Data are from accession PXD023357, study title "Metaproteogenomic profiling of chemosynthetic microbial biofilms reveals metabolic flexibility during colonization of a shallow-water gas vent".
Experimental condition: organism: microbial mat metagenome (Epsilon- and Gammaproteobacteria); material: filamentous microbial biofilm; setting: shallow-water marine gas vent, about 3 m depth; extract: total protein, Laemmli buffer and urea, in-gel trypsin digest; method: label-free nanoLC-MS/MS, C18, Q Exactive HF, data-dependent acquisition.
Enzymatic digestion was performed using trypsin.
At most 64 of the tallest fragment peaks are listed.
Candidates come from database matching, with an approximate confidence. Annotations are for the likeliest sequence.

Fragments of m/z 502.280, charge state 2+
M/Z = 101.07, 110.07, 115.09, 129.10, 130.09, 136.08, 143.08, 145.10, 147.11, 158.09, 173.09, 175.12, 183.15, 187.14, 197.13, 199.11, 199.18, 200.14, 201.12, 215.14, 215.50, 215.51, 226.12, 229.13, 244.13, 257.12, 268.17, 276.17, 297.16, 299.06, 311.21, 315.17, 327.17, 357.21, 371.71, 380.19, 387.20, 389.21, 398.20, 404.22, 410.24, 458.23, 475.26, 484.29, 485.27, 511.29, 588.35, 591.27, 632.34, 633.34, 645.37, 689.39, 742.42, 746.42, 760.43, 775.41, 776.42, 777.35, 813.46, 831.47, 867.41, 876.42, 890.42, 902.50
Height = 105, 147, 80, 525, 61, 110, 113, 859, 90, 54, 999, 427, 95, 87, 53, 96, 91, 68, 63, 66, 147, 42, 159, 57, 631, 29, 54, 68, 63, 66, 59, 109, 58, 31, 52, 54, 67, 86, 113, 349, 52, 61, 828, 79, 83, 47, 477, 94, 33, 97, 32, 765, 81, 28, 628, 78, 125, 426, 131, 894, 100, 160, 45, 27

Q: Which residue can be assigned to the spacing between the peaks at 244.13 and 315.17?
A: Observed difference: 71.04. Matching residue: alanine (A). Residue mass: 71.04.

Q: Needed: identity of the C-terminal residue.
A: Residue: arginine (R).

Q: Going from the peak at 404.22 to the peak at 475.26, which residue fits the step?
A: The two peaks differ by 71.04; this matches alanine (A), residue mass 71.04.

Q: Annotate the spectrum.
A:
175.12,y1
404.22,y4
475.26,y5
588.35,y6
689.39,y7
760.43,y8
831.47,y9
902.50,y10
173.09,b2
244.13,b3
315.17,b4
158.09,y1-NH3
229.13,y2-NH3
387.20,y4-NH3
458.23,y5-NH3
742.42,y8-H2O
371.71,y8-H2O 2+
813.46,y9-H2O
226.12,b3-H2O
297.16,b4-H2O
398.20,b5-H2O
511.29,b6-H2O
145.10,a2
115.09,internal AA-CO
143.08,internal AA
187.14,internal TI-CO
197.13,internal TI-H2O
215.14,internal TI
357.21,internal AATI

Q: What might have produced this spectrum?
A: TAAATIAGTAR, 99%

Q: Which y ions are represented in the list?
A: y1, y4, y5, y6, y7, y8, y9 and y10.

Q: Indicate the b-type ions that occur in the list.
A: b2, b3 and b4.

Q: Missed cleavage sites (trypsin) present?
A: There are none.